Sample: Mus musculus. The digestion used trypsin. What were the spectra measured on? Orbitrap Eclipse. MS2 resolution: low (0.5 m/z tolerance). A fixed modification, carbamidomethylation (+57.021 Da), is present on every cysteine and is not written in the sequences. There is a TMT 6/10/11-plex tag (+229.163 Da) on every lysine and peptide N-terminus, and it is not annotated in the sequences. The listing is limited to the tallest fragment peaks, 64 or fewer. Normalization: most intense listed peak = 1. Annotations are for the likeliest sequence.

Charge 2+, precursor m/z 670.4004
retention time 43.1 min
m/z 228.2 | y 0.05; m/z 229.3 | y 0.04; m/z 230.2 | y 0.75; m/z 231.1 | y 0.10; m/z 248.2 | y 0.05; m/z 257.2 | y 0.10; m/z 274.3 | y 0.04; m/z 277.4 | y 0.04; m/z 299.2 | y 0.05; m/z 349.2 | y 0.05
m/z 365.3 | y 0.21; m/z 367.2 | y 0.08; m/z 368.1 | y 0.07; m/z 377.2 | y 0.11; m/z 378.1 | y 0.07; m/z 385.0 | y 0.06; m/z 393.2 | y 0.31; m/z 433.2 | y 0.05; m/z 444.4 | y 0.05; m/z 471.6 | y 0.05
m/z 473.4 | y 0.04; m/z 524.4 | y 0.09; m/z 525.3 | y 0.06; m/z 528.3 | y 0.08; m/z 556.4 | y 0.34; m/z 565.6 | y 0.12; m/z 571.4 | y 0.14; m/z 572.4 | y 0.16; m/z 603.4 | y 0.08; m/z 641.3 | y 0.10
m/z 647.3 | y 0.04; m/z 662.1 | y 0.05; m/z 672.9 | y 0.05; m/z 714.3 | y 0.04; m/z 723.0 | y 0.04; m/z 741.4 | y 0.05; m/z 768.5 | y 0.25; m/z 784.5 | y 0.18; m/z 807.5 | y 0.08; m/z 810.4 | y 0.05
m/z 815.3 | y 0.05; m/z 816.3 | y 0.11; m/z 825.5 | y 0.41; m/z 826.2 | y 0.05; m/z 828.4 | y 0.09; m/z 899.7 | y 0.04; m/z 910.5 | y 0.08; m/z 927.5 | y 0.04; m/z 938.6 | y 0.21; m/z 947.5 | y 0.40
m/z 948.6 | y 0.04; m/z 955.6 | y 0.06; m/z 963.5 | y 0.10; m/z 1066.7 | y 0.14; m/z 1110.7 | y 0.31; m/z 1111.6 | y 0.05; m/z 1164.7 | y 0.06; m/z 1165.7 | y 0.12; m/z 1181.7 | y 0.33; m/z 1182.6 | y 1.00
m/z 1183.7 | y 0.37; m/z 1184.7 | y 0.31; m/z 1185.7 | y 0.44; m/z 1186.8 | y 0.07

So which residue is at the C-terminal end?
Arginine (R).

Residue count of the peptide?
It has 9 residues.

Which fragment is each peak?
y2: 274.3
y5: 572.4
y7: 784.5
y8: 947.5
b1: 393.2
b2: 556.4
b4: 768.5
b5: 825.5
b6: 938.6
b7: 1066.7
b8: 1165.7
y2-NH3: 257.2
b5-H2O: 807.5
a1: 365.3
a2: 528.3
a3: 641.3
a6: 910.5
y8+i: 948.6

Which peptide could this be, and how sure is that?
1. YYIVGLQVR (secure, 99%)

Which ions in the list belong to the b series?
b1, b2, b4, b5, b6, b7 and b8.